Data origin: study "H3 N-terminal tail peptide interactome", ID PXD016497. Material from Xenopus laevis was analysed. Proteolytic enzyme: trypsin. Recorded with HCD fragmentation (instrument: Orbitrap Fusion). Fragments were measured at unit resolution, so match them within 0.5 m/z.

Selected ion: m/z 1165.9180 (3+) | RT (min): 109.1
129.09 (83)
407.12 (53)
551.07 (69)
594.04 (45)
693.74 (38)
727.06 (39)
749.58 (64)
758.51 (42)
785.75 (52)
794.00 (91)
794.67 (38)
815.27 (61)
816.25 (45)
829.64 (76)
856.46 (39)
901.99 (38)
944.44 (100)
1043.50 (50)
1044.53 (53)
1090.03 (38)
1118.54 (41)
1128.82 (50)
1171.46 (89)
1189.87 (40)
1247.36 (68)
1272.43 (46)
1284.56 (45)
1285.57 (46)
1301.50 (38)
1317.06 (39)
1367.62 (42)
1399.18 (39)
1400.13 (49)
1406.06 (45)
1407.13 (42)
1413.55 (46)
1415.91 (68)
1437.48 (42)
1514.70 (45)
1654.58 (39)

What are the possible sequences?
TLAAIKEQSEDVTEAAAILQELQVETYGSMEK
Probability correct: 99%
Other contenders: none close

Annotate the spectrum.
ion	m/z
y1-H2O	129.09
y3	407.12
y5	551.07
b11 2+	594.04
b13 2+	693.74
b14 2+	758.51
b15 2+	794.00
y7	815.27
b16 2+	829.64
y8	944.44
y9	1043.50
y10	1171.46
y11	1284.56
b12	1285.57
y12	1413.55